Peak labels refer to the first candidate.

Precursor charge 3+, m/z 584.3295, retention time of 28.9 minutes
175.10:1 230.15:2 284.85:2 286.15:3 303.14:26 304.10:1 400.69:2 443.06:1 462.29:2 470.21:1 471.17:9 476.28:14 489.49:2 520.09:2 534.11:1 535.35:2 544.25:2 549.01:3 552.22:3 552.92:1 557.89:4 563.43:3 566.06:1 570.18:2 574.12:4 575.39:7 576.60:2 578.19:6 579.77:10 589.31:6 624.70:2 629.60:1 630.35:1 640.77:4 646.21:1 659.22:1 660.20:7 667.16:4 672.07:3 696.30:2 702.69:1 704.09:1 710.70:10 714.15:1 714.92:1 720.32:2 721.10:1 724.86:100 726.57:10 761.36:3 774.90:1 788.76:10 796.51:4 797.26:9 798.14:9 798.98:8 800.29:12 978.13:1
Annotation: b12(2+) (724.86); y2 (303.14); b7(2+) (476.28); y7 (800.29); b13(2+) (788.76); b3 (471.17); b11(2+) (660.20); b9(2+) (589.31); b5 (667.16); y11(2+) (640.77); y5 (574.12); y2-NH3 (286.15)
Shortlist:
* [+229.1629]-AGLPVQRPEAAEQR: confident
Modified residues: a TMT 6/10/11-plex tag on the N-terminus
Molecular formula: C72[13C]4H128N23[15N]O23
Calculated monoisotopic mass: 1749.9689 Da
Precursor error: -1.3 ppm
Share of listed intensity explained: 59%
Cleavages seen: 7 of 13
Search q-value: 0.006
Protein: Solute carrier family 38 member 10 (Slc38a10, Q5I012)
Position in protein: 646-659
Taxon: Mus musculus
Order not fixed by the main ion series: A1-L3, P4-V5, Q6-R7, P8-E9

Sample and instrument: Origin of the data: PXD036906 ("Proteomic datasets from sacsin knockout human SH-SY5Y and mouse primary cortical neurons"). Species of origin: Mus musculus. The proteins were cleaved with trypsin. Peptide fragmentation: CID. Low-resolution MS/MS; allow 0.5 m/z on fragment masses.